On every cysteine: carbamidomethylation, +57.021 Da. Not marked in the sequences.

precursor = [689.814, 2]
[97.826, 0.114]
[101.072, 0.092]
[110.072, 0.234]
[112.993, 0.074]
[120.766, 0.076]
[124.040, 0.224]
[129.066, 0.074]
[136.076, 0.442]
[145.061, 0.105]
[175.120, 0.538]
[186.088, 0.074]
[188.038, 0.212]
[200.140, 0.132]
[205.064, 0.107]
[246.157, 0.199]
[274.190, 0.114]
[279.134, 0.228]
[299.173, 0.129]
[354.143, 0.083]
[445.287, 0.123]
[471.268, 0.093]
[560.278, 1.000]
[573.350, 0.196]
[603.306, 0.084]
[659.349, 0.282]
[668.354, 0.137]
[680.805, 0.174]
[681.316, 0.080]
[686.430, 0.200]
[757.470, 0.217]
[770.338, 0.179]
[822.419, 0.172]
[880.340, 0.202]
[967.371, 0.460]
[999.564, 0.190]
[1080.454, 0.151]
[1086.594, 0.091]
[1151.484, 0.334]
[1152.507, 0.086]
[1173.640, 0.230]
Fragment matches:
mz,ion
175.120,y1
880.340,y7
967.371,y8
1080.454,y9
1151.484,y10
299.173,b3
101.072,a1
200.140,a2
680.805,precursor-H2O^2
Rank 1: QVAISACEQCGR
Confidence: 90%
PTMs: only the fixed ones | Formula: C53H91N19O20S2 | Monoisotopic mass: 1377.6129 Da | Share of listed intensity explained: 28% | Bond coverage: 5 of 11 | Measured neutral mass: 1377.613 Da | Order not fixed by the main ion series: Q1-V2, A6-G11

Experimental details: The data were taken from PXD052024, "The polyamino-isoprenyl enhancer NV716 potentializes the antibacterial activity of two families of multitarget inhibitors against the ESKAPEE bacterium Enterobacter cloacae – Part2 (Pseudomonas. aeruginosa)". Source species: Pseudomonas aeruginosa BWHPSA046. Recorded for this sample: strain: PAO1; material: total cell lysate; extract: streptavidin enrichment of desthiobiotin-clicked proteins. Digest: trypsin. Acquisition instrument: Q Exactive Plus. Charge deconvolution was applied to those fragments whose charge was readable.